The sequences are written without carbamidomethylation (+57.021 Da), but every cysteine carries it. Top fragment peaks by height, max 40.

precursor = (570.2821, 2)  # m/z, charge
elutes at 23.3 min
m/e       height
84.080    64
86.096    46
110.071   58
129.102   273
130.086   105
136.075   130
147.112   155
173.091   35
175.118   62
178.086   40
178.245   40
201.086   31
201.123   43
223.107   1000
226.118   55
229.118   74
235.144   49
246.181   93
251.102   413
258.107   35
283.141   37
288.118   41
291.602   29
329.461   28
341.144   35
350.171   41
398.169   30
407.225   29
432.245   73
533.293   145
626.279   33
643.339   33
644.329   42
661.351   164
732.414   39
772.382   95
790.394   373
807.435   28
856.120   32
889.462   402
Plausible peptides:
#1 SYVEQTGEVK, 0.99
Modifications: none
Formula: C49H78N12O19
Monoisotopic mass: 1138.5506 Da
Mass error: -0.9 ppm
Matched intensity: 84%
Backbone bonds with an ion: 7 of 9
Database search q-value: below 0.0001
Residues the ladder does not order: S1-Y2, G7-E8
Peak assignments:
- 84.080: immonium K-17
- 129.102: y1-18
- 130.086: y1-17
- 136.075: immonium Y
- 147.112: y1
- 201.123: VE-28 internal
- 223.107: a2
- 229.118: VE internal
- 246.181: y2
- 251.102: b2
- 258.107: EQ internal
- 288.118: TGE internal
- 350.171: b3
- 432.245: y4
- 533.293: y5
- 643.339: y6-18
- 644.329: y6-17
- 661.351: y6
- 772.382: y7-18
- 790.394: y7
- 889.462: y8

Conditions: Taxonomy: Prevotella intermedia ATCC 25611 = DSM 20706. The sample: strain: ATCC 25611; medium: brain-heart infusion and tryptic soy broth with hemin, vitamin K and cysteine; time: 24 h growth. Proteins were digested with trypsin. Run on Orbitrap Fusion Lumos.